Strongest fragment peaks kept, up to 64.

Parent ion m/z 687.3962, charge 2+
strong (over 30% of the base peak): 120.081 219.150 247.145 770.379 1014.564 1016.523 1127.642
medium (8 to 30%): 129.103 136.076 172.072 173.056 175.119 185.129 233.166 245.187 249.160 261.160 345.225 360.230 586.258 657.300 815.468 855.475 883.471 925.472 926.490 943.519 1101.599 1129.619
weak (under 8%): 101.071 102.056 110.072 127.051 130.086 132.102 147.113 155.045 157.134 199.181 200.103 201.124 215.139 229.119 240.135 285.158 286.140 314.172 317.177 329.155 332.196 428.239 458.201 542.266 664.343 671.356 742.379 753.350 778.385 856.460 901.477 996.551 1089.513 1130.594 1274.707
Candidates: {"VFLAQEGRDIIL": "confident, 99%"}
Mods: none
Elemental formula: C63H104N16O18
Monoisotopic mass: 1372.7715 Da
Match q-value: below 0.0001
Source protein: MBL fold metallo-hydrolase (FUT82_13275, A0A0B7GRV1)
Stretches of unproven order: E6-R8
Peak labels: 120.081 is immonium F, 219.150 is a2, 1016.523 is b9, 247.145 is b2, 1014.564 is y9, 1127.642 is y10, 943.519 is y8, 1129.619 is b10, 360.230 is b3, 883.471 is b8-H2O, 815.468 is y7, 926.490 is y8-NH3, 233.166 is int FL-CO, 245.187 is y2, 261.160 is int FL, 185.129 is int LA, 901.477 is b8, 157.134 is int LA-CO, 101.071 is immonium Q, 132.102 is y1, 201.124 is int DI-CO, 996.551 is y9-H2O, 200.103 is int AQ, 329.155 is int GRD, 332.196 is int FLA, 1274.707 is y11, 229.119 is int DI, 102.056 is immonium E, 458.201 is int EGRD

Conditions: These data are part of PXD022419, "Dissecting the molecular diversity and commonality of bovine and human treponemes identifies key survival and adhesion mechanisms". Digestion: trypsin. Measurements were performed with Q Exactive as the instrument.